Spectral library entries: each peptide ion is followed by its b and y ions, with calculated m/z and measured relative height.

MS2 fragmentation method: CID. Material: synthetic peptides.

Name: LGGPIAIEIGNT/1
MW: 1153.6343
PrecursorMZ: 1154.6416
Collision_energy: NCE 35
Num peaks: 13
404.214 1 y4+
438.271 3 b5+
509.308 17 b6+
622.392 36 b7+
646.341 5 y6+
717.378 7 y7+
751.435 66 b8+
864.519 100 b9+
921.540 36 b10+
927.515 10 y9+
984.536 13 y10+
1035.583 65 b11+
1041.557 1 y11+

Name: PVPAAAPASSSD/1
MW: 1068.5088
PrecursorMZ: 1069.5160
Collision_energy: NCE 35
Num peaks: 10
507.293 12 b6+
563.231 46 y6+
634.268 14 y7+
675.382 6 b8+
705.305 5 y8+
762.414 8 b9+
849.446 7 b10+
873.395 100 y10+
936.479 11 b11+
972.463 1 y11+

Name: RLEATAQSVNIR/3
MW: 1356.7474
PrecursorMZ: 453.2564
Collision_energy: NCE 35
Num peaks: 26
175.119 6 y1+
200.121 8 b3++
251.161 6 y4++
286.164 6 b5++
288.203 8 y2+
294.677 19 y5++
321.682 25 b6++
358.706 44 y6++
385.711 56 b7++
394.225 19 y7++
399.235 6 b3+
402.246 53 y3+
429.227 53 b8++
444.749 3 y8++
470.272 39 b4+
478.762 14 b9++
501.314 72 y4+
535.783 6 b10++
544.788 8 y10++
571.320 47 b5+
588.346 100 y5+
592.325 11 b11++
642.357 47 b6+
716.405 22 y6+
770.416 14 b7+
857.448 3 b8+